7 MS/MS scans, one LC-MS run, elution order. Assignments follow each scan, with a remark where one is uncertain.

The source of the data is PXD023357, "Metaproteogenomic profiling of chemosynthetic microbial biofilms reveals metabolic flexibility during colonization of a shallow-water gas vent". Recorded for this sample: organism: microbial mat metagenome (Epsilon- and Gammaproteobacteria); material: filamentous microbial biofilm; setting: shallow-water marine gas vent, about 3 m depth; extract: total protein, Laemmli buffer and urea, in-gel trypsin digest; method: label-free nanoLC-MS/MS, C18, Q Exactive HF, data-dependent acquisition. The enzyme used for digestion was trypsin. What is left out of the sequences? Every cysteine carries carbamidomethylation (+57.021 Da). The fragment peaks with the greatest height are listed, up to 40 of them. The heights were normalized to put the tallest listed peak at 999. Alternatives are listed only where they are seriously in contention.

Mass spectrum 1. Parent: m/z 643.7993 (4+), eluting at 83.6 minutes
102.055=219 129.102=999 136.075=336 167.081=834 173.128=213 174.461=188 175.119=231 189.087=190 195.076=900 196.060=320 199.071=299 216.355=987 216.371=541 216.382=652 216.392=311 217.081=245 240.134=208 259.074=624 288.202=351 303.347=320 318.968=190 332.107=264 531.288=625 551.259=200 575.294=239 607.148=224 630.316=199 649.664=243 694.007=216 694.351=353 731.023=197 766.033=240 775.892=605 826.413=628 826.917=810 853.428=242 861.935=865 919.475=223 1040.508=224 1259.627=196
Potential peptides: no confident match
Measured neutral mass: 2571.168 Da

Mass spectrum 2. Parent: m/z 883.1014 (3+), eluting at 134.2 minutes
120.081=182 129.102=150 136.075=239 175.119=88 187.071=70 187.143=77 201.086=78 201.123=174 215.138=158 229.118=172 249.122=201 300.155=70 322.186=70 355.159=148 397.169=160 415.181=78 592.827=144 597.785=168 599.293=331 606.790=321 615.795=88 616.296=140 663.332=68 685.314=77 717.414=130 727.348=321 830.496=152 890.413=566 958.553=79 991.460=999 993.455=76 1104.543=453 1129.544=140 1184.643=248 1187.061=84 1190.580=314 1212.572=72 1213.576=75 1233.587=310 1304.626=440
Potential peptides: unknown
Measured neutral mass: 2646.282 Da

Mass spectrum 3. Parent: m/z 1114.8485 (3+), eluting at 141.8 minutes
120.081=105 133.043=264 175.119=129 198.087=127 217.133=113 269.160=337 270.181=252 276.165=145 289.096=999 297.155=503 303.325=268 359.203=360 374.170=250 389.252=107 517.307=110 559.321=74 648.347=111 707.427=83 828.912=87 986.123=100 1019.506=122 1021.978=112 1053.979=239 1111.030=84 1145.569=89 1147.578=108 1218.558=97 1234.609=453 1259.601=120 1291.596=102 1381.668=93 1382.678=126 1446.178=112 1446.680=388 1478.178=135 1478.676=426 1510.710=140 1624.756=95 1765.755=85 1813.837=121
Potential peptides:
1) AGCVPFEFNTIGVDDGIAM[Dioxidation]GHDGMLFSLPSR - 0.35
Measured neutral mass: 3341.524 Da
Annotation:
120.081=105 [immonium F] 133.043=264 [immonium C(cam)] 175.119=129 [y1] 198.087=127 [unassigned] 217.133=113 [unassigned] 269.160=337 [unassigned] 270.181=252 [int IGV] 276.165=145 [unassigned] 289.096=999 [b3] 297.155=503 [unassigned] 303.325=268 [unassigned] 359.203=360 [y3] 374.170=250 [int PFE] 389.252=107 [unassigned] 517.307=110 [unassigned] 559.321=74 [y5] 648.347=111 [unassigned] 707.427=83 [unassigned] 828.912=87 [unassigned] 986.123=100 [unassigned] 1019.506=122 [unassigned] 1021.978=112 [unassigned] 1053.979=239 [y20²⁺] 1111.030=84 [unassigned] 1145.569=89 [unassigned] 1147.578=108 [unassigned] 1218.558=97 [b11-H2O] 1234.609=453 [unassigned] 1259.601=120 [y11] 1291.596=102 [y24²⁺] 1381.668=93 [unassigned] 1382.678=126 [unassigned] 1446.178=112 [unassigned] 1446.680=388 [unassigned] 1478.178=135 [y27²⁺] 1478.676=426 [y27²⁺ M+1] 1510.710=140 [unassigned] 1624.756=95 [unassigned] 1765.755=85 [unassigned] 1813.837=121 [unassigned]

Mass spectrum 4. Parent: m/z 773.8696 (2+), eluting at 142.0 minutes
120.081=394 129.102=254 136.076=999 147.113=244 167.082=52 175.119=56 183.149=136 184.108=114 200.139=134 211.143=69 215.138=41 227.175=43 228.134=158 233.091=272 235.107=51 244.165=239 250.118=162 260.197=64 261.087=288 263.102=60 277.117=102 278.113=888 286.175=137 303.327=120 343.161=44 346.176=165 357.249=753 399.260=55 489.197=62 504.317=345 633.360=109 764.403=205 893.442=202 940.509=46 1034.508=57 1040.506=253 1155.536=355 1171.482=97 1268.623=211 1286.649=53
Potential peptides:
1) YNLDFEMEFPLK via the M+1 peak - 0.99
Formula: C73H104N14O21S; Calculated monoisotopic mass: 1544.7221 Da; Explained intensity: 82%; Backbone bonds with an ion: 10 of 11; Measured neutral mass: 1545.725 Da (M+1 peak); Order taken from the database: Y1-N2
Annotation:
120.081=394 [immonium F] 129.102=254 [y1-H2O] 136.076=999 [immonium Y] 147.113=244 [y1] 167.082=52 [unassigned] 175.119=56 [unassigned] 183.149=136 [int PL-CO] 184.108=114 [unassigned] 200.139=134 [int NL-CO] 211.143=69 [int PL] 215.138=41 [unassigned] 227.175=43 [unassigned] 228.134=158 [int NL] 233.091=272 [unassigned] 235.107=51 [int DF-CO] 244.165=239 [unassigned] 250.118=162 [a2] 260.197=64 [y2] 261.087=288 [b2-NH3] 263.102=60 [int DF] 277.117=102 [int FE] 278.113=888 [b2] 286.175=137 [unassigned] 303.327=120 [unassigned] 343.161=44 [int NLD] 346.176=165 [unassigned] 357.249=753 [y3] 399.260=55 [unassigned] 489.197=62 [b4-NH3] 504.317=345 [y4] 633.360=109 [y5] 764.403=205 [y6] 893.442=202 [y7] 940.509=46 [unassigned] 1034.508=57 [unassigned] 1040.506=253 [y8] 1155.536=355 [y9] 1171.482=97 [b9-H2O] 1268.623=211 [y10] 1286.649=53 [unassigned]

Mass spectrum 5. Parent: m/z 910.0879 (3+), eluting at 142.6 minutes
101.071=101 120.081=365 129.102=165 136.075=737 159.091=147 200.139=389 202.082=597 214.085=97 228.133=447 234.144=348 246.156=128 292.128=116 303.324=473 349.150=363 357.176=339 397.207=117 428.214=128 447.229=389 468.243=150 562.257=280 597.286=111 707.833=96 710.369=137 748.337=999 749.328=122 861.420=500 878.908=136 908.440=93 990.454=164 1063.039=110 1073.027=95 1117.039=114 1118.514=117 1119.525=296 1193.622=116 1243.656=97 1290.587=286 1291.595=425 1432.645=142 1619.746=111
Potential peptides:
1) SNFM[Oxidation]SYLIHSVWQ[Deamidated]QEIWDSNAR - 0.75
2) SNFM[Oxidation]SYLIHSVWQQ[Deamidated]EIWDSNAR - 0.05
Measured neutral mass: 2727.242 Da
Annotation (top candidate):
101.071=101 [immonium Q] 120.081=365 [immonium F] 129.102=165 [unassigned] 136.075=737 [immonium Y] 159.091=147 [immonium W] 200.139=389 [unassigned] 202.082=597 [b2] 214.085=97 [unassigned] 228.133=447 [unassigned] 234.144=348 [unassigned] 246.156=128 [y2] 292.128=116 [unassigned] 303.324=473 [unassigned] 349.150=363 [b3] 357.176=339 [unassigned] 397.207=117 [unassigned] 428.214=128 [unassigned] 447.229=389 [y4] 468.243=150 [unassigned] 562.257=280 [y5] 597.286=111 [unassigned] 707.833=96 [unassigned] 710.369=137 [unassigned] 748.337=999 [y6] 749.328=122 [unassigned] 861.420=500 [y7] 878.908=136 [y14²⁺] 908.440=93 [unassigned] 990.454=164 [y8] 1063.039=110 [unassigned] 1073.027=95 [unassigned] 1117.039=114 [y18²⁺] 1118.514=117 [y9] 1119.525=296 [unassigned] 1193.622=116 [unassigned] 1243.656=97 [unassigned] 1290.587=286 [unassigned] 1291.595=425 [unassigned] 1432.645=142 [unassigned] 1619.746=111 [y13]

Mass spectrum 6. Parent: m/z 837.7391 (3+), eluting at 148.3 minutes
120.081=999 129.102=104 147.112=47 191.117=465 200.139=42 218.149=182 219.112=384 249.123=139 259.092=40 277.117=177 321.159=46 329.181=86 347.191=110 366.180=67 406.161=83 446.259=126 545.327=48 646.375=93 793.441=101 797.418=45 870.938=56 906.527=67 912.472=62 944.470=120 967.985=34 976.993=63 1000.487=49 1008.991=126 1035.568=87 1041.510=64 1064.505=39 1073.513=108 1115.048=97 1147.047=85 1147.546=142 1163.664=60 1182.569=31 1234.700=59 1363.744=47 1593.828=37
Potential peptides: unassigned
Measured neutral mass: 2510.195 Da

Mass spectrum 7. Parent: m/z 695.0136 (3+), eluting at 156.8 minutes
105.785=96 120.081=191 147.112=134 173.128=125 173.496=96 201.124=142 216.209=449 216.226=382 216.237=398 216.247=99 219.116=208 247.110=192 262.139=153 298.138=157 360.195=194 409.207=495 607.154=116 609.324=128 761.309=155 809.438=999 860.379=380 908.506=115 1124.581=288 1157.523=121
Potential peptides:
1) M[Oxidation]VIDGGN[Deamidated]GVVDTVISSIFDK - 0.90
Formula: C90H147N21O33S; Calculated monoisotopic mass: 2082.0191 Da; Precursor error: -0.1 ppm; Explained intensity: 67%; Backbone bonds with an ion: 11 of 19; Measured neutral mass: 2082.019 Da; Order taken from the database: M1-V2, D4-G8, D11-T12, I14-S15, S16-I17
Annotation:
105.785=96 [unassigned] 120.081=191 [immonium F] 147.112=134 [y1] 173.128=125 [int TV-CO] 173.496=96 [unassigned] 201.124=142 [int TV] 216.209=449 [unassigned] 216.226=382 [unassigned] 216.237=398 [unassigned] 216.247=99 [unassigned] 219.116=208 [a2] 247.110=192 [b2] 262.139=153 [y2] 298.138=157 [unassigned] 360.195=194 [b3] 409.207=495 [y3] 607.154=116 [unassigned] 609.324=128 [y5] 761.309=155 [b8] 809.438=999 [y7] 860.379=380 [b9] 908.506=115 [y8] 1124.581=288 [y10] 1157.523=121 [unassigned]